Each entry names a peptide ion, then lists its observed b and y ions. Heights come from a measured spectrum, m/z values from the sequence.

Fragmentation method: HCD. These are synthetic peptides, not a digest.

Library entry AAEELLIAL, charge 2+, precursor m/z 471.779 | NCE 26
(132.102,934) <y1>
(143.081,107) <b2>
(203.139,954) <y2>
(401.167,122) <b4>
(514.251,392) <b5>
(627.335,999) <b6>
(740.419,221) <b7>
(811.456,104) <b8>

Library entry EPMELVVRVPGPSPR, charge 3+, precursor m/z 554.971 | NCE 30
(175.119,29) <y1>
(227.103,6) <b2>
(228.632,21) <y4^2+>
(272.172,14) <y2>
(305.669,103) <y6^2+>
(358.143,14) <b3>
(359.204,4) <y3>
(433.254,167) <y8^2+>
(456.257,42) <y4>
(482.788,544) <y9^2+>
(513.278,78) <y5>
(532.322,999) <y10^2+>
(588.864,998) <y11^2+>
(610.331,382) <y6>
(653.385,507) <y12^2+>
(709.399,44) <y7>
(718.906,428) <y13^2+>
(767.432,29) <y14^2+>

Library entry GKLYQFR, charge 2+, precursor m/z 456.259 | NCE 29
(175.119,160) <y1>
(186.124,437) <b2>
(299.208,179) <b3>
(322.187,53) <y2>
(363.700,18) <y5^2+>
(427.748,81) <y6^2+>
(450.246,190) <y3>
(613.309,716) <y4>
(726.393,999) <y5>

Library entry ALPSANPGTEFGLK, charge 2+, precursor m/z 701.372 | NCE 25
(147.113,5) <y1>
(185.128,27) <b2>
(260.197,1) <y2>
(282.181,3) <b3>
(317.218,4) <y3>
(369.213,3) <b4>
(424.729,4) <y8^2+>
(440.250,8) <b5>
(464.287,8) <y4>
(481.751,1) <y9^2+>
(554.293,15) <b6>
(560.785,1) <y11^2+>
(593.329,3) <y5>
(609.312,999) <y12^2+>
(651.346,1) <b7>
(665.854,13) <y13^2+>
(694.377,3) <y6>
(708.367,1) <b8>
(751.398,8) <y7>
(848.451,102) <y8>
(962.494,40) <y9>
(1033.531,22) <y10>
(1120.563,21) <y11>
(1142.548,1) <b12>
(1217.616,61) <y12>
(1255.632,1) <b13>

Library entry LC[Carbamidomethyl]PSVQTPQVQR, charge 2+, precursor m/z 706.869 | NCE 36
(175.119,178) <y1>
(274.122,240) <b2>
(570.312,100) <y10^2+>
(627.357,669) <y5>
(728.405,338) <y6>
(856.464,502) <y7>
(955.532,274) <y8>
(1042.564,209) <y9>
(1139.617,999) <y10>

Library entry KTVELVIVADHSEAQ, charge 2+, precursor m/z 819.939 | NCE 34
(147.076,999) <y1>
(218.114,307) <y2>
(230.150,372) <b2>
(329.218,164) <b3>
(434.188,57) <y4>
(458.261,251) <b4>
(571.247,545) <y5>
(571.345,435) <b5>
(646.864,145) <b12^2+>
(670.413,487) <b6>
(686.274,252) <y6>
(746.904,239) <b14^2+>
(757.311,395) <y7>
(783.497,260) <b7>
(856.380,368) <y8>
(882.566,157) <b8>
(969.464,433) <y9>
(1068.532,303) <y10>
(1181.616,229) <y11>
(1409.727,75) <y13>

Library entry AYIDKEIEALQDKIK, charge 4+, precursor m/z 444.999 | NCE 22
(147.113,20) <y1>
(194.650,3) <y3^2+>
(235.108,131) <b2>
(260.197,8) <y2>
(296.160,2) <b5^2+>
(316.192,12) <y5^2+>
(348.192,3) <b3>
(353.213,7) <y9^3+>
(360.682,3) <b6^2+>
(372.734,27) <y6^2+>
(388.292,15) <y3>
(408.253,61) <y7^2+>
(438.926,28) <y11^3+>
(472.774,43) <y8^2+>
(477.268,145) <y12^3+>
(481.745,9) <b8^2+>
(503.319,40) <y4>
(514.963,999) <y13^3+>
(529.316,21) <y9^2+>
(569.317,227) <y14^3+>
(591.314,3) <b5>
(593.838,26) <y10^2+>
(631.377,77) <y5>
(657.885,67) <y11^2+>
(715.398,118) <y12^2+>
(720.356,22) <b6>
(744.461,24) <y6>
(771.940,8) <y13^2+>
(815.499,18) <y7>
(833.440,6) <b7>
(944.541,6) <y8>
(962.483,10) <b8>
(1057.625,2) <y9>

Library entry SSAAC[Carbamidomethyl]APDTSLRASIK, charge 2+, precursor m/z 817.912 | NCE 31
(147.113,287) <y1>
(246.108,144) <b3>
(317.146,171) <b4>
(477.176,78) <b5>
(544.309,77) <y10^2+>
(548.213,54) <b6>
(574.367,67) <y5>
(659.843,119) <y12^2+>
(695.361,146) <y13^2+>
(730.880,148) <y14^2+>
(875.531,138) <y8>
(1087.611,999) <y10>
(1158.648,320) <y11>
(1318.678,249) <y12>
(1389.715,55) <y13>

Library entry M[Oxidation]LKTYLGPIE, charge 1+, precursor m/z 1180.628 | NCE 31
(261.127,363) <b2>
(358.197,319) <y3>
(389.222,450) <b3>
(415.219,460) <y4>
(490.269,669) <b4>
(528.303,252) <y5>
(653.333,656) <b5>
(691.366,201) <y6>
(766.417,999) <b6>
(792.414,131) <y7>
(823.438,470) <b7>
(920.491,420) <b8>
(920.509,420) <y8>
(1033.575,294) <b9>
(1033.593,294) <y9>

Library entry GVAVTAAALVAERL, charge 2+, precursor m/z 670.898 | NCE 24
(132.102,22) <y1>
(157.097,122) <b2>
(228.134,600) <b3>
(288.203,109) <y2>
(327.203,386) <b4>
(417.246,202) <y3>
(428.250,228) <b5>
(488.283,480) <y4>
(499.287,235) <b6>
(507.801,23) <y10^2+>
(557.335,35) <y11^2+>
(570.325,200) <b7>
(587.351,482) <y5>
(592.854,16) <y12^2+>
(605.351,183) <b13^2+>
(641.362,215) <b8>
(700.435,413) <y6>
(754.446,205) <b9>
(771.472,530) <y7>
(842.509,617) <y8>
(853.514,135) <b10>
(913.547,474) <y9>
(924.551,52) <b11>
(1014.594,999) <y10>
(1053.594,36) <b12>
(1113.663,134) <y11>
(1184.700,84) <y12>

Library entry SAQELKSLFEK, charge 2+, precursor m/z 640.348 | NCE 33
(147.113,999) <y1>
(159.076,551) <b2>
(276.155,337) <y2>
(287.135,306) <b3>
(416.178,414) <b4>
(423.224,381) <y3>
(529.262,125) <b5>
(536.308,237) <y4>
(561.314,42) <y9^2+>
(623.340,482) <y5>

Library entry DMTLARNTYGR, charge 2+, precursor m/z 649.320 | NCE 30
(175.119,80) <y1>
(232.140,16) <y2>
(247.075,77) <b2>
(348.122,96) <b3>
(383.701,11) <y6^2+>
(395.204,10) <y3>
(419.220,8) <y7^2+>
(475.762,10) <y8^2+>
(496.251,40) <y4>
(526.286,15) <y9^2+>
(591.806,999) <y10^2+>
(610.294,71) <y5>
(688.345,12) <b6>
(802.388,25) <b7>
(903.435,32) <b8>
(1066.499,45) <b9>
(1123.520,71) <b10>

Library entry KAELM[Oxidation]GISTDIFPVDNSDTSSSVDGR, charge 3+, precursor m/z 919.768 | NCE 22
(175.119,9) <y1>
(200.139,5) <b2>
(232.140,84) <y2>
(329.182,10) <b3>
(347.167,84) <y3>
(442.266,21) <b4>
(446.236,32) <y4>
(531.760,126) <b10^2+>
(533.268,67) <y5>
(562.744,7) <y11^2+>
(588.302,115) <b11^2+>
(589.301,71) <b5>
(620.300,71) <y6>
(646.323,8) <b6>
(661.837,106) <b12^2+>
(707.332,85) <y7>
(718.318,999) <y14^2+>
(759.407,112) <b7>
(759.897,26) <b14^2+>
(791.853,228) <y15^2+>
(808.380,84) <y8>
(817.411,18) <b15^2+>
(846.439,15) <b8>
(848.395,9) <y16^2+>
(874.432,15) <b16^2+>
(917.948,37) <b17^2+>
(923.406,99) <y9>
(947.487,15) <b9>
(956.432,6) <y18^2+>
(975.462,7) <b18^2+>
(999.948,10) <y19^2+>
(1010.439,74) <y10>
(1025.985,8) <b19^2+>
(1062.514,128) <b10>
(1124.481,69) <y11>
(1175.598,226) <b11>
(1239.508,128) <y12>
(1322.666,350) <b12>
(1338.577,37) <y13>
(1435.630,286) <y14>
(1518.787,8) <b14>
(1582.698,19) <y15>